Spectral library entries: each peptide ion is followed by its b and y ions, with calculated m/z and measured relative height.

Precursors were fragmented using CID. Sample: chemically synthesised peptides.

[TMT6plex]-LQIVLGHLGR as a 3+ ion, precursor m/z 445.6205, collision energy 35
853.571; 0.09 [b6]
796.549; 0.06 [b5]
751.457; 0.08 [y7]
683.465; 0.59 [b4]
652.389; 0.84 [y6]
584.397; 0.98 [b3]
580.871; 0.03 [b9^2]
552.361; 0.06 [b8^2]
539.305; 1.00 [y5]
496.804; 0.03 [y9^2]
495.819; 0.19 [b7^2]
482.283; 0.37 [y4]
471.313; 0.38 [b2]
432.774; 0.01 [y8^2]
376.232; 0.15 [y7^2]
345.224; 0.22 [y3]
343.254; 0.03 [b1]
326.698; 0.33 [y6^2]
270.156; 0.18 [y5^2]
241.645; 0.22 [y4^2]
232.140; 0.10 [y2]
175.119; 0.03 [y1]

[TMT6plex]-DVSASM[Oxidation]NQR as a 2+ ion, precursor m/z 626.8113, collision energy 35
1078.504; 0.18 [b8]
950.445; 0.14 [b7]
908.425; 0.54 [y8]
836.402; 0.25 [b6]
809.357; 0.42 [y7]
722.325; 0.13 [y6]
689.367; 0.41 [b5]
651.288; 0.13 [y5]
602.335; 0.60 [b4]
564.256; 0.09 [y4]
531.298; 0.35 [b3]
444.266; 0.51 [b2]
417.220; 0.16 [y3]
405.182; 0.01 [y7^2]
361.666; 0.02 [y6^2]
345.197; 1.00 [b1]
326.148; 0.01 [y5^2]
303.178; 0.09 [y2]
175.119; 0.01 [y1]

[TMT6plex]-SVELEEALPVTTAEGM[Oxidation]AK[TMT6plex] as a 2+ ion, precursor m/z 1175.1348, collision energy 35
1973.994; 0.02 [b17]
1933.999; 0.01 [y16]
1902.957; 0.01 [b16]
1804.956; 0.03 [y15]
1698.900; 0.06 [b14]
1691.872; 0.03 [y14]
1562.830; 0.07 [y13]
1498.820; 0.04 [b12]
1433.787; 0.10 [y12]
1397.773; 0.02 [b11]
1362.750; 0.14 [y11]
1296.725; 0.08 [b10]
1249.666; 0.78 [y10]
1197.656; 0.01 [b9]
1152.613; 0.06 [y9]
1100.604; 1.00 [b8]
1053.545; 0.08 [y8]
987.520; 0.56 [b7]
952.497; 0.04 [y7]
916.482; 0.22 [b6]
851.449; 0.04 [y6]
787.440; 0.17 [b5]
780.412; 0.03 [y5]
658.397; 0.08 [b4]
651.370; 0.05 [y4]
545.313; 0.10 [b3]
447.313; 0.02 [y2]
416.271; 0.02 [b2]
376.276; 0.04 [y1]

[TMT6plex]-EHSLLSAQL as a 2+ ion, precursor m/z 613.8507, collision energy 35
967.541; 0.16 [b7]
896.504; 0.07 [b6]
809.472; 0.25 [b5]
696.388; 0.11 [b4]
583.304; 0.03 [b3]
548.303; 1.00 [b8^2]
531.314; 0.03 [y5]
496.272; 0.03 [b2]
484.274; 0.09 [b7^2]
448.756; 0.10 [b6^2]
418.230; 0.03 [y4]
405.240; 0.14 [b5^2]
348.698; 0.05 [b4^2]
331.198; 0.02 [y3]
260.160; 0.05 [y2]

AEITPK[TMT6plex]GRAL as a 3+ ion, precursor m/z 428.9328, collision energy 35
607.377; 0.01 [y9^2]
577.348; 0.02 [b9^2]
542.856; 1.00 [y8^2]
541.830; 0.03 [b8^2]
486.314; 0.44 [y7^2]
435.790; 0.93 [y6^2]
435.268; 0.01 [b6^2]
416.262; 0.06 [y4]
415.219; 0.19 [b4]
387.263; 0.02 [y5^2]
314.171; 0.09 [b3]
201.087; 0.21 [b2]

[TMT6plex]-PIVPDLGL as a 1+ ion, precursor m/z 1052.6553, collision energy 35
921.561; 0.15 [b7]
864.539; 0.30 [b6]
751.455; 0.86 [b5]
613.356; 0.02 [y6]
539.375; 1.00 [b3]
514.287; 0.03 [y5]
440.307; 0.40 [b2]

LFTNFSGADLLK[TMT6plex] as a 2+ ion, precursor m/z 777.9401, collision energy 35
1294.720; 0.08 [y10]
1193.673; 0.09 [y9]
1179.604; 0.52 [b11]
1079.630; 0.25 [y8]
1066.520; 0.31 [b10]
953.436; 0.23 [b9]
932.561; 0.90 [y7]
845.529; 0.67 [y6]
838.409; 0.13 [b8]
788.508; 0.17 [y5]
767.372; 0.18 [b7]
721.398; 0.11 [y11^2]
717.471; 0.62 [y4]
710.351; 0.11 [b6]
647.864; 0.37 [y10^2]
623.319; 0.28 [b5]
602.444; 0.40 [y3]
597.340; 0.06 [y9^2]
540.319; 0.02 [y8^2]
489.360; 0.74 [y2]
476.250; 0.03 [b4]
466.784; 0.02 [y7^2]
376.276; 1.00 [y1]
362.207; 0.03 [b3]
261.160; 0.02 [b2]

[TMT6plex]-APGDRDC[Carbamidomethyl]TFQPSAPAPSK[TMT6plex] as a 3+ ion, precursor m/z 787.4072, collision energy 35
1632.764; 0.07 [b13]
1519.778; 0.03 [y12]
1377.642; 0.10 [b10]
1249.583; 0.07 [b9]
1102.515; 0.50 [b8]
1030.507; 0.77 [y17^2]
992.973; 0.07 [b17^2]
983.572; 0.37 [y8]
953.470; 0.03 [y15^2]
900.930; 0.17 [b15^2]
895.956; 0.50 [y14^2]
886.520; 0.10 [y7]
865.412; 0.13 [b14^2]
817.906; 0.23 [y13^2]
816.885; 0.80 [b13^2]
799.488; 0.13 [y6]
781.367; 0.13 [b12^2]
760.392; 0.20 [y12^2]
737.851; 0.13 [b11^2]
728.450; 1.00 [y5]
726.410; 0.03 [b5]
689.325; 0.47 [b10^2]
680.377; 0.10 [y11^2]
631.398; 0.10 [y4]
625.295; 0.07 [b9^2]
570.308; 0.30 [b4]
560.361; 0.63 [y3]
551.761; 0.07 [b8^2]
492.290; 0.07 [y8^2]
463.308; 0.07 [y2]
443.763; 0.07 [y7^2]
421.222; 0.17 [b6^2]
400.247; 0.10 [y6^2]
376.276; 0.10 [y1]
301.207; 0.20 [b1]
280.684; 0.07 [y3^2]

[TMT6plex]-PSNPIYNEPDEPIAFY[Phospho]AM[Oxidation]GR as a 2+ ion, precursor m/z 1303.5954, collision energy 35
1981.840; 0.03 [y16]
1913.948; 0.05 [b15]
1868.756; 0.09 [y15]
1766.880; 0.08 [b14]
1705.693; 0.10 [y14]
1695.843; 0.20 [b13]
1591.650; 0.02 [y13]
1582.759; 0.02 [b12]
1485.706; 0.46 [b11]
1462.607; 0.45 [y12]
1365.554; 0.07 [y11]
1356.663; 1.00 [b10]
1250.528; 0.51 [y10]
1241.636; 0.08 [b9]
1144.584; 0.95 [b8]
1140.488; 0.02 [y19^2]
1121.485; 0.37 [y9]
1096.972; 0.02 [y18^2]
1039.950; 0.02 [y17^2]
1024.432; 0.04 [y8]
1015.541; 0.32 [b7]
991.424; 0.01 [y16^2]
911.348; 0.18 [y7]
901.498; 0.22 [b6]
840.311; 0.06 [y6]
738.435; 0.22 [b5]
693.243; 0.04 [y5]
625.351; 0.07 [b4]
528.298; 0.19 [b3]
450.213; 0.01 [y4]
414.255; 0.03 [b2]

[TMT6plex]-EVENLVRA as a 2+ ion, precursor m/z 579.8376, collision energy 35
913.519; 0.52 [b6]
814.451; 0.97 [b5]
800.462; 0.54 [y7]
701.367; 1.00 [b4]
587.324; 0.65 [b3]
572.352; 0.52 [y5]
535.314; 0.80 [b7^2]
458.281; 0.38 [b2]
359.213; 0.44 [b1]
351.201; 0.03 [y6^2]
345.224; 0.06 [y3]
246.156; 0.05 [y2]

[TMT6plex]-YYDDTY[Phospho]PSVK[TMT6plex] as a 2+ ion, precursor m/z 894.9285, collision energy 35
1413.581; 0.08 [b9]
1396.624; 0.19 [y9]
1314.513; 0.02 [b8]
1233.560; 0.12 [y8]
1227.481; 0.02 [b7]
1130.428; 0.29 [b6]
1118.533; 0.56 [y7]
1003.506; 0.71 [y6]
902.459; 0.04 [y5]
887.398; 0.06 [b5]
786.351; 0.96 [b4]
698.815; 0.02 [y9^2]
671.324; 1.00 [b3]
659.429; 0.72 [y4]
562.376; 0.03 [y3]
559.770; 0.02 [y7^2]
556.297; 0.14 [b2]
475.344; 0.08 [y2]
393.234; 0.17 [b1]
376.276; 0.39 [y1]

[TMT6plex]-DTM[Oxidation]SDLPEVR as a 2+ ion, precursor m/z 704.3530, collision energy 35
1134.519; 0.19 [b8]
908.423; 0.11 [b6]
795.339; 0.59 [b5]
613.367; 1.00 [y5]
500.283; 0.04 [y4]
345.197; 0.04 [b1]
274.187; 0.19 [y2]

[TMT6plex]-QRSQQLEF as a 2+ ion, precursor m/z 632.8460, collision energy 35
1099.606; 0.01 [b7]
970.563; 0.05 [b6]
907.463; 0.03 [y7]
857.479; 0.05 [b5]
729.421; 0.03 [b4]
601.362; 0.06 [b3]
550.307; 1.00 [b7^2]
536.271; 0.23 [y4]
514.330; 0.03 [b2]
485.785; 0.24 [b6^2]
454.235; 0.01 [y7^2]
429.243; 0.18 [b5^2]
365.214; 0.03 [b4^2]
358.229; 0.04 [b1]
295.129; 0.01 [y2]

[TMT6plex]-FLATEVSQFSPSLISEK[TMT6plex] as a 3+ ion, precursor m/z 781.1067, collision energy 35
1339.710; 0.29 [b10]
1252.677; 0.29 [b9]
1236.704; 0.09 [y9]
1105.609; 0.29 [b8]
1089.635; 0.31 [y8]
1002.603; 0.65 [y7]
983.041; 0.05 [y16^2]
977.551; 0.09 [b7]
926.499; 0.05 [y15^2]
905.551; 0.10 [y6]
890.518; 0.30 [b6]
840.456; 0.02 [y13^2]
818.518; 0.23 [y5]
791.450; 0.14 [b5]
705.434; 0.59 [y4]
682.885; 0.07 [y10^2]
662.407; 0.07 [b4]
618.855; 0.18 [y9^2]
592.350; 1.00 [y3]
561.360; 0.07 [b3]
545.321; 0.31 [y8^2]
505.318; 0.46 [y2]
501.805; 0.44 [y7^2]
490.323; 0.05 [b2]
453.279; 0.01 [y6^2]
377.239; 0.10 [b1]
376.276; 0.53 [y1]
253.163; 0.03 [y2^2]